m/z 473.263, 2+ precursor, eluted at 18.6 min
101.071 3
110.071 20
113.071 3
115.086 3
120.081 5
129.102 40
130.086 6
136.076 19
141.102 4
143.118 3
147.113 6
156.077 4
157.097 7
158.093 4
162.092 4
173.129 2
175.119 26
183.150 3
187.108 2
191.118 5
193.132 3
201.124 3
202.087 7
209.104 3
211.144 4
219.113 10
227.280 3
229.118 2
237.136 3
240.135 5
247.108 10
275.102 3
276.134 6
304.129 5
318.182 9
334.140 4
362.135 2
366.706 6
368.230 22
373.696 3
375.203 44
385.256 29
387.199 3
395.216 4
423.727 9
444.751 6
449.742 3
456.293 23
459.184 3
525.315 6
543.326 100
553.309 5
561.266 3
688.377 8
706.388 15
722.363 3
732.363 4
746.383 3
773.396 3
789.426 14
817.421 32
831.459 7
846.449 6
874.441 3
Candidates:
  GVT[Dehydrated]YSAPLR, 90%
Chemical formula: C43H68N12O12
Calculated mass: 944.5080 Da
Cleavages seen: 7 of 8
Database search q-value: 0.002
Order not fixed by the main ion series: P7-L8
Peak identities:
101.071 3 ?
110.071 20 ?
113.071 3 ?
115.086 3 ?
120.081 5 ?
129.102 40 a2
130.086 6 ?
136.076 19 immonium Y
141.102 4 ?
143.118 3 ?
147.113 6 ?
156.077 4 ?
157.097 7 b2
158.093 4 y1-NH3
162.092 4 ?
173.129 2 ?
175.119 26 y1
183.150 3 int PL-CO
187.108 2 ?
191.118 5 ?
193.132 3 ?
201.124 3 ?
202.087 7 ?
209.104 3 ?
211.144 4 int PL
219.113 10 int T[Dehydrated]Y-CO
227.280 3 ?
229.118 2 ?
237.136 3 ?
240.135 5 b3
247.108 10 int T[Dehydrated]Y
275.102 3 ?
276.134 6 ?
304.129 5 ?
318.182 9 ?
334.140 4 int T[Dehydrated]YS
362.135 2 ?
366.706 6 ?
368.230 22 y3-NH3
373.696 3 ?
375.203 44 ?
385.256 29 y3
387.199 3 ?
395.216 4 y7(2+)
423.727 9 ?
444.751 6 y8(2+)
449.742 3 ?
456.293 23 y4
459.184 3 ?
525.315 6 y5-H2O
543.326 100 y5
553.309 5 ?
561.266 3 b6
688.377 8 y6-H2O
706.388 15 y6
722.363 3 ?
732.363 4 ?
746.383 3 ?
773.396 3 ?
789.426 14 y7
817.421 32 ?
831.459 7 ?
846.449 6 ?
874.441 3 ?

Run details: Digestion was done with trypsin. Frag. method: HCD.